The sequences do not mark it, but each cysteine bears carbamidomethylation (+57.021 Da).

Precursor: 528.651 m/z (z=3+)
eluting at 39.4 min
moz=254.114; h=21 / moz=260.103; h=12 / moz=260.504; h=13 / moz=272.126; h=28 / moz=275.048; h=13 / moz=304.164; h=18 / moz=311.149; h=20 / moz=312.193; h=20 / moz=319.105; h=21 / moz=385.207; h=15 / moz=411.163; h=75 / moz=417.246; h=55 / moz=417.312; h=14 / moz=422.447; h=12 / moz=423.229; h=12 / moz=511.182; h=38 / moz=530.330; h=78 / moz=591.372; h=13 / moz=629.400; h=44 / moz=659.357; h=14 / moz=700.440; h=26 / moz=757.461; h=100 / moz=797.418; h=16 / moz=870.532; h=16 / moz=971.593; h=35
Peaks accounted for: 304.164 y2, 417.246 y3, 530.330 y4, 629.400 y5, 700.440 y6, 757.461 y7, 870.532 y8, 971.593 y9, 591.372 y11++, 272.126 b3-H2O, 385.207 b4-H2O, 312.193 int TIP
Proposed peptide: STTIPITLGAVLLER
Probability: 0.99

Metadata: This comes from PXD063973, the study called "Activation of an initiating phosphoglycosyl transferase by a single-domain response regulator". Species: Myxococcus xanthus DK 1622. Recorded for this sample: strain: DK1622 background; material: cells. Enzyme: trypsin. For these measurements the instrument was Orbitrap Exploris 480 and fragmentation was done by HCD.